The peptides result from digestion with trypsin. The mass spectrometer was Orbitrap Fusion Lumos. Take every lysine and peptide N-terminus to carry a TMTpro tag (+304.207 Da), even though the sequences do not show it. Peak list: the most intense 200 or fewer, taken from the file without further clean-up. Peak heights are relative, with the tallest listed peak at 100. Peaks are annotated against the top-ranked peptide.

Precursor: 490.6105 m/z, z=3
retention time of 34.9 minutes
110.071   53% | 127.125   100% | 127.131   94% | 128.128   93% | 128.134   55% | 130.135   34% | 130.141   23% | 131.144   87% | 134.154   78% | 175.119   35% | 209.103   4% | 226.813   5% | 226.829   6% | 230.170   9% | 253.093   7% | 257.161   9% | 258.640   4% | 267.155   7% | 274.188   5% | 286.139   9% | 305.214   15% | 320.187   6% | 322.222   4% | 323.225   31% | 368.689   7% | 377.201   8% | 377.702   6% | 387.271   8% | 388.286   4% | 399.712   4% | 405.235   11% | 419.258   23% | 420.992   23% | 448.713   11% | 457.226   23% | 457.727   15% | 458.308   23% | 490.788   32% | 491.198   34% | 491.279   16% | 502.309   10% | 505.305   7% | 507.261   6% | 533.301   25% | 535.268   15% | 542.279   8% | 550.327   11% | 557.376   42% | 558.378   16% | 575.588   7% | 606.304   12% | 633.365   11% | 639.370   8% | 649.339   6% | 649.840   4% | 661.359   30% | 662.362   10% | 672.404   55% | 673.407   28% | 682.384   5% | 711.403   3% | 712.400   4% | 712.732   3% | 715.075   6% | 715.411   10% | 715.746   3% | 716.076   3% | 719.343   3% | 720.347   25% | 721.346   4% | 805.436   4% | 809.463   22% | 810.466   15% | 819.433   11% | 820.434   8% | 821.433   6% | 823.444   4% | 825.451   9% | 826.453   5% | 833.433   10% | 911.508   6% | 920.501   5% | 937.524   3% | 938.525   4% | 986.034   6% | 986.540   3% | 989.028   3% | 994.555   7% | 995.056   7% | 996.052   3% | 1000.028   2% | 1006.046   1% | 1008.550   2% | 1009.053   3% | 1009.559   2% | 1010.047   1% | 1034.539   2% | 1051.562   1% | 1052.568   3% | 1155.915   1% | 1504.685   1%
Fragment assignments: 175.119 y_1, 274.188 y_2, 387.271 y_3, 458.308 y_4, 557.376 y_5, 672.404 y_6, 809.463 y_7, 405.235 y_7++, 937.524 y_8, 1051.562 y_9, 419.258 b_1, 533.301 b_2, 661.359 b_3, 399.712 b_4++, 457.226 b_5++, 542.279 b_7++, 257.161 y_2-NH3, 920.501 y_8-NH3, 1034.539 y_9-NH3, 448.713 b_5-NH3++, 505.305 a_2, 633.365 a_3, 253.093 internal-HD, 286.139 internal-DVA, 110.071 Imm-H, 305.214 cleaved tag, 127.125 tag reporter, 127.131 tag reporter, 128.128 tag reporter, 128.134 tag reporter, 130.135 tag reporter, 130.141 tag reporter, 131.144 tag reporter, 134.154 tag reporter, 457.727 b_5++ isotope, 558.378 y_5 isotope, 662.362 b_3 isotope, 673.407 y_6 isotope, 810.466 y_7 isotope, 938.525 y_8 isotope
Leading candidate: NNQHDVAIVR
Confidence in the match: secure
Mods: only the fixed ones | Calculated mass: 1468.8071 Da | Precursor mass error: +1.7 ppm | Share of listed intensity explained: 70% | Cleavages seen: 9 of 9 | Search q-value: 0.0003